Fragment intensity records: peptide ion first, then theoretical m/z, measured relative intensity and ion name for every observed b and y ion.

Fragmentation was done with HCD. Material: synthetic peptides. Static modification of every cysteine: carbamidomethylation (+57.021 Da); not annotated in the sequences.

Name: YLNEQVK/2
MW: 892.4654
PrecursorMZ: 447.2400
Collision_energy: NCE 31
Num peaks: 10
147.11 18 y(1)
246.18 8 y(2)
277.15 13 b(2)
374.24 7 y(3)
391.20 3 b(3)
503.28 11 y(4)
520.24 2 b(4)
617.33 100 y(5)
648.30 3 b(5)
730.41 40 y(6)

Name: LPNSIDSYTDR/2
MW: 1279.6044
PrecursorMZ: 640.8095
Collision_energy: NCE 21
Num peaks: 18
175.12 6 y(1)
211.14 10 b(2)
290.15 1 y(2)
325.19 4 b(3)
391.19 2 y(3)
412.22 7 b(4)
478.72 1 y(8) 2+
525.30 10 b(5)
535.74 10 y(9) 2+
554.26 3 y(4)
584.27 100 y(10) 2+
727.36 1 b(7)
756.32 26 y(6)
869.40 9 y(7)
956.43 8 y(8)
1070.47 18 y(9)
1106.50 4 b(10)
1167.53 2 y(10)

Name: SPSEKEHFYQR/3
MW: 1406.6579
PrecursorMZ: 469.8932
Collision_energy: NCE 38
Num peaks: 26
175.12 33 y(1)
185.09 28 b(2)
272.12 2 b(3)
303.18 20 y(2)
307.16 2 y(4) 2+
375.69 30 y(5) 2+
398.19 1 b(7) 2+
401.17 1 b(4)
440.21 7 y(6) 2+
466.24 68 y(3)
471.72 1 b(8) 2+
504.26 36 y(7) 2+
529.26 1 b(5)
568.78 13 y(8) 2+
612.29 84 y(9) 2+
613.31 100 y(4)
617.28 8 b(10) 2+
658.30 1 b(6)
660.82 6 y(10) 2+
750.37 64 y(5)
795.36 1 b(7)
879.41 40 y(6)
1007.51 10 y(7)
1136.55 1 y(8)
1223.58 2 y(9)
1233.55 1 b(10)

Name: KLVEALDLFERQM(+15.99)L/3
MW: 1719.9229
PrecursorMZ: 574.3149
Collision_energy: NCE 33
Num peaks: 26
132.10 30 y(1)
242.19 14 b(2)
271.17 1 b(5) 2+
279.14 16 y(2)
327.71 3 b(6) 2+
341.25 25 b(3)
346.67 1 y(5) 2+
407.20 3 y(3)
420.21 15 y(6) 2+
441.77 1 b(8) 2+
470.30 14 b(4)
476.75 2 y(7) 2+
541.33 56 b(5)
563.30 33 y(4)
626.32 1 y(10) 2+
654.42 22 b(6)
657.87 13 b(11) 2+
692.34 72 y(5)
721.90 19 b(12) 2+
769.45 100 b(7)
795.42 6 b(13) 2+
839.41 56 y(6)
882.53 30 b(8)
952.49 8 y(7)
1029.60 3 b(9)
1067.52 6 y(8)

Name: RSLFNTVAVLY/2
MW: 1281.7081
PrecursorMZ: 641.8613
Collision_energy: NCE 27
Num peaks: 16
182.08 12 y(1)
295.17 37 y(2)
360.20 5 b(6) 2+
394.23 2 y(3)
409.73 25 b(7) 2+
445.25 47 b(8) 2+
465.27 1 y(4)
494.78 14 b(9) 2+
504.29 1 b(4)
551.32 1 b(10) 2+
618.34 2 b(5)
719.38 10 b(6)
818.45 16 b(7)
889.49 68 b(8)
988.56 100 b(9)
1101.64 16 b(10)